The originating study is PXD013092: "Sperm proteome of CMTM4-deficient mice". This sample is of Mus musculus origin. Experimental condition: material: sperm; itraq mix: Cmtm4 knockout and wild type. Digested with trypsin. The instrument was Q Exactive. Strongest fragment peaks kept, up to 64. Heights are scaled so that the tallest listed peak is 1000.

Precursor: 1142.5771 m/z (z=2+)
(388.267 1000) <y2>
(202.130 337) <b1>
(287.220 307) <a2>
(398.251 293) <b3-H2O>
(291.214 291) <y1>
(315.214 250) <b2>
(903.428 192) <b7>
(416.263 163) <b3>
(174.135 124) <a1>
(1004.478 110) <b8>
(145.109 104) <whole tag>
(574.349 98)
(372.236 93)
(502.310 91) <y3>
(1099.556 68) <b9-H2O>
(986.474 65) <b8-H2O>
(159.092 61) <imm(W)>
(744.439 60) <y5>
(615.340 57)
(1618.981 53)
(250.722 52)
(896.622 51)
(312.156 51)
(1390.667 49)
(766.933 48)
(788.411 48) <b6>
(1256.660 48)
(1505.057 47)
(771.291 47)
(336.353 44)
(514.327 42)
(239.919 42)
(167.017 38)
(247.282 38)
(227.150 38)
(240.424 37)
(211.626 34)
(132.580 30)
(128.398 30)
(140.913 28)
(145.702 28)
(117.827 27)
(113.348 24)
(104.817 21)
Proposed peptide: [iTRAQ4plex]-GITWGEDTLMEYLENPK[iTRAQ4plex]
Confidence in the match: 99%
Runners-up: none
Mods: an iTRAQ 4-plex tag on the N-terminus and an iTRAQ 4-plex tag on K17
Elemental formula: C97[13C]6H158N22[15N]2O32S
Error: +2.6 ppm
Intensity explained: 75%
Bond coverage: 10 of 16
Order taken from the database: W4-E6, L9-Y12, L13-E14